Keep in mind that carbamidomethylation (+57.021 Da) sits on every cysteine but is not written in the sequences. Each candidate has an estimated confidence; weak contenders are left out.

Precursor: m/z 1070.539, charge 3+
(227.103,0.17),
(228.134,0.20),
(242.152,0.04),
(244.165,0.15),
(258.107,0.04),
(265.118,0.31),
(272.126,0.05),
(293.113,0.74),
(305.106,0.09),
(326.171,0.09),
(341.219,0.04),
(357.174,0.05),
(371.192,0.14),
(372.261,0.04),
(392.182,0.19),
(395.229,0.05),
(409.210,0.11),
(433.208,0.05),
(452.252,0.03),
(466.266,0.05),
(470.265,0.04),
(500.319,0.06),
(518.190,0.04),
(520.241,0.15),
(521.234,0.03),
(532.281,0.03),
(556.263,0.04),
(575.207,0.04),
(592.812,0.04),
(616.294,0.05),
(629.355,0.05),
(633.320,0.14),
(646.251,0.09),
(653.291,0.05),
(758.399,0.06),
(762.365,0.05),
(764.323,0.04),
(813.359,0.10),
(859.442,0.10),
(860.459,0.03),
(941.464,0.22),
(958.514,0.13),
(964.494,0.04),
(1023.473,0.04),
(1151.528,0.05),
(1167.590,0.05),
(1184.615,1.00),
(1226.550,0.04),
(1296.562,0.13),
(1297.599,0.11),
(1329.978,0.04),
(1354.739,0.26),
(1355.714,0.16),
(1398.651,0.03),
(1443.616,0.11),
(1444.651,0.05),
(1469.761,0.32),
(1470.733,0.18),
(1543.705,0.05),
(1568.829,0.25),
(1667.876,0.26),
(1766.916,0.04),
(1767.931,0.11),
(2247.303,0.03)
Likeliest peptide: YEVQLEQGYDAFVVVDGLPEVTEEQKPK
Confidence: 99%
Alternative assignments: none in contention
Elemental formula: C145H221N33O49
From protein: Eukaryotic translation initiation factor 3 subunit B (PRT1, A0A8S9A3D2)
Protein positions: 32-59
Order not fixed by the main ion series: Y1-E2, Q7-A11, G17-L18, P19-E20, P27-K28
Annotation:
1184.615 → y10
293.113 → b2
1469.761 → y13
265.118 → a2
1667.876 → y15
1354.739 → y12
1568.829 → y14
228.134 → internal VQ
392.182 → b3
227.103 → internal PE
244.165 → y2
520.241 → b4
371.192 → y6-NH3^2
633.320 → b5
958.514 → y8
1296.562 → b11
1443.616 → b12
859.442 → y7
326.171 → internal PEV
500.319 → y4
758.399 → y6
272.126 → internal VDG
357.174 → internal EVQ
433.208 → internal DAFV
616.294 → b5-NH3
1167.590 → y10-NH3
629.355 → y5
762.365 → b6
592.812 → y10^2
258.107 → internal EQ
372.261 → y3
556.263 → internal PEVTE
341.219 → internal VQL
242.152 → y4-NH3^2

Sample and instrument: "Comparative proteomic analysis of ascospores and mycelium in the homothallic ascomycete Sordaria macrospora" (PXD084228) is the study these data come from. The sample under study is from Sordaria macrospora. Digested with trypsin. Run on Q Exactive HF, fragmented with HCD.